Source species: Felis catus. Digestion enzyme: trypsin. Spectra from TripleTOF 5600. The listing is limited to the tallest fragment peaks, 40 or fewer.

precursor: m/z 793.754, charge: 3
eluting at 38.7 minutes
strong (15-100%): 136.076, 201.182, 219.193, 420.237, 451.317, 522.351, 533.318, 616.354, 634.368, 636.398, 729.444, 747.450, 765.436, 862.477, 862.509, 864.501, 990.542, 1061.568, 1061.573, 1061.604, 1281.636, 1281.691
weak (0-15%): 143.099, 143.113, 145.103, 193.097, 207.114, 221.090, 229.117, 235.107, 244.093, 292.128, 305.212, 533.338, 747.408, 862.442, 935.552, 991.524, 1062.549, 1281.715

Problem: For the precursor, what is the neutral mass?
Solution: M = (m/z − 1.00728) × 3 = 2378.240 Da.

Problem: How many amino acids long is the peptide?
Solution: The peptide is 16 residues long.

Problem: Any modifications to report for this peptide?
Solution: Yes, this peptide has an iTRAQ 8-plex tag on the N-terminus and an iTRAQ 8-plex tag on K16.

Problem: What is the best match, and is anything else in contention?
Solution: (itraq8)-DLTLDQAYGYAVENAK(itraq8)
Probability: 99%

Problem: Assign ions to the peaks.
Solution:
ion	m/z
imm. Y	136.076
internal YG-CO	193.097
internal AY-CO	207.114
internal YG	221.090
internal LD	229.117
internal AY	235.107
internal DQ	244.093
internal AYG	292.128
intact tag	305.212
b1	420.237
y1	451.317
y2	522.351
b2	533.318
b3-H2O	616.354
b3	634.368
y3	636.398
b4-H2O	729.444
b4	747.450
y4	765.436
b5	862.477
y5	864.501
y6	935.552
b6	990.542
b7	1061.573
b9	1281.636

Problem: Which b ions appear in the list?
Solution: b1, b2, b3, b4, b5, b6, b7 and b9.

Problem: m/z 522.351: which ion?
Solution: m/z: 522.351 | Ion: y2 | Description: the last 2 residues (AK), charge 1+